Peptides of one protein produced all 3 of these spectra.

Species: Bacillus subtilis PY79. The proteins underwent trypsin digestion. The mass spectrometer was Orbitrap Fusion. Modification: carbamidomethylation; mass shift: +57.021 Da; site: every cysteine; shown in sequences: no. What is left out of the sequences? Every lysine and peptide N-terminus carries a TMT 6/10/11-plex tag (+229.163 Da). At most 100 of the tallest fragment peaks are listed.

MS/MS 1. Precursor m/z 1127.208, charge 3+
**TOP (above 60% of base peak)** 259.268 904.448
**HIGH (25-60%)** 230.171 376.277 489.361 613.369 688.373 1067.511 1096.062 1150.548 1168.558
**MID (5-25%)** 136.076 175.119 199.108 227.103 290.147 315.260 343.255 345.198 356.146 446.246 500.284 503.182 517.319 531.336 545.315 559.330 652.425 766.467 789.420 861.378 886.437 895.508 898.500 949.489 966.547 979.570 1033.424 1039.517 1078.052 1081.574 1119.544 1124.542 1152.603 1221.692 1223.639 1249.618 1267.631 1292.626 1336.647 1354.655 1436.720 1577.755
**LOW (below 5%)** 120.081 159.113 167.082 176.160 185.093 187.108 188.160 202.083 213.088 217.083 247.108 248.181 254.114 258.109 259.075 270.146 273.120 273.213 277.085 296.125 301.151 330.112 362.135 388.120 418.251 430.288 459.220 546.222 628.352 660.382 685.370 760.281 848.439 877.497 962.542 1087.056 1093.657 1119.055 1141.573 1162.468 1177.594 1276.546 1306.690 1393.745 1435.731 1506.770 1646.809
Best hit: DTLETDYTVSVNSPEEM[+15.9949]AADAENYLK (firm, 99%)
Fragment annotation: [(376.277, "y1"), (489.361, "y2"), (652.425, "y3"), (766.467, "y4"), (895.508, "y5"), (966.547, "y6"), (1081.574, "y7"), (1152.603, "y8"), (1223.639, "y9"), (345.198, "b1"), (446.246, "b2"), (559.330, "b3"), (688.373, "b4"), (789.420, "b5"), (904.448, "b6"), (1067.511, "b7"), (1168.558, "b8"), (1267.631, "b9"), (1354.655, "b10"), (877.497, "y5-H2O"), (1306.690, "y10-CH4SO"), (886.437, "b6-H2O"), (1150.548, "b8-H2O"), (1249.618, "b9-H2O"), (1336.647, "b10-H2O"), (1435.731, "b11-H2O"), (418.251, "a2"), (531.336, "a3"), (660.382, "a4"), (1039.517, "a7"), (159.113, "int. VS-CO"), (167.082, "int. SP-H2O"), (185.093, "int. SP"), (187.108, "int. VS"), (199.108, "int. PE-CO"), (202.083, "int. NS"), (217.083, "int. TD"), (227.103, "int. PE"), (258.109, "int. AAD"), (259.075, "int. EM[+15.9949]-H2O"), (277.085, "int. EM[+15.9949]"), (301.151, "int. SVN"), (356.146, "int. PEE"), (503.182, "int. PEEM[+15.9949]"), (136.076, "imm(Y)"), (230.171, "tag ion")]

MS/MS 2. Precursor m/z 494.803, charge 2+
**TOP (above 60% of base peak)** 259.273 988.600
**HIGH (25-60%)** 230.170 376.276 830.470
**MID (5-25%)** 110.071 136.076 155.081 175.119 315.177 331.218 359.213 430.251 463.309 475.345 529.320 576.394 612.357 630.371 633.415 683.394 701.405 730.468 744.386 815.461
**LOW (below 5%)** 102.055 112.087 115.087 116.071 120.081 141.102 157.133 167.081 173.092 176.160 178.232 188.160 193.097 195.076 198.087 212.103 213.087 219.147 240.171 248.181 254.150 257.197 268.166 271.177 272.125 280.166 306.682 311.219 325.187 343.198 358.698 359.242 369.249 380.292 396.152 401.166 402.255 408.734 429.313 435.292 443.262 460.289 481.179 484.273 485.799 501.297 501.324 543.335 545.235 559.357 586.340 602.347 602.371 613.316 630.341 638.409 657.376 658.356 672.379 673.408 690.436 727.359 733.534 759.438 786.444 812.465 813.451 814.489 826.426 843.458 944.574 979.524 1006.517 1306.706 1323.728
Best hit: EAVTAIR (firm, 99%)
Fragment annotation: [(175.119, "y1"), (359.242, "y3"), (460.289, "y4"), (559.357, "y5"), (359.213, "b1"), (430.251, "b2"), (529.320, "b3"), (630.371, "b4"), (701.405, "b5"), (814.489, "b6"), (271.177, "y2-NH3"), (443.262, "y4-NH3"), (612.357, "b4-H2O"), (683.394, "b5-H2O"), (331.218, "a1"), (402.255, "a2"), (501.324, "a3"), (602.371, "a4"), (673.408, "a5"), (485.799, "prec-H2O++"), (988.600, "prec"), (343.198, "int. AVTA"), (102.055, "imm(E)"), (112.087, "imm(R-NH3)"), (230.170, "tag ion")]

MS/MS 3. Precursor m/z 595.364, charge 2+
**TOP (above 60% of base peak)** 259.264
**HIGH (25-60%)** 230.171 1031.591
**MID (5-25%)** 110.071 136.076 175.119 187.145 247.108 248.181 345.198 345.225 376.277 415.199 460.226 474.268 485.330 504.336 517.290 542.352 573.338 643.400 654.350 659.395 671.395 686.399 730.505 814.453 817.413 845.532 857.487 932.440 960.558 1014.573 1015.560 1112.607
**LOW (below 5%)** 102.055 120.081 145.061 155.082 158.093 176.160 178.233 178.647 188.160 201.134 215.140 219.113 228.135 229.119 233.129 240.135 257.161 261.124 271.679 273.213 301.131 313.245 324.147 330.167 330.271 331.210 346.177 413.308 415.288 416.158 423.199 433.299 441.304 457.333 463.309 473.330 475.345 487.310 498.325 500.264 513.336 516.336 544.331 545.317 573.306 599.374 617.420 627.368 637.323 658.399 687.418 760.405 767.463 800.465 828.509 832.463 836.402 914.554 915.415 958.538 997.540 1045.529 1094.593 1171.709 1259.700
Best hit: DDLAGLK (good, 95%)
Fragment annotation: [(376.277, "y1"), (617.420, "y4"), (730.505, "y5"), (845.532, "y6"), (345.198, "b1"), (460.226, "b2"), (573.306, "b3"), (814.453, "b6"), (828.509, "y6-NH3"), (545.317, "a3"), (230.171, "tag ion")]

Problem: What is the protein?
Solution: L-Ala-D/L-Glu epimerase (ykfB, O34508).

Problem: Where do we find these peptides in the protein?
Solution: DTLETDYTVSVNSPEEMAADAENYLK (128-153), EAVTAIR (200-206), DDLAGLK (225-231).

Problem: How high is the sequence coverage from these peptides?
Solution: 11% (40 of 366 residues).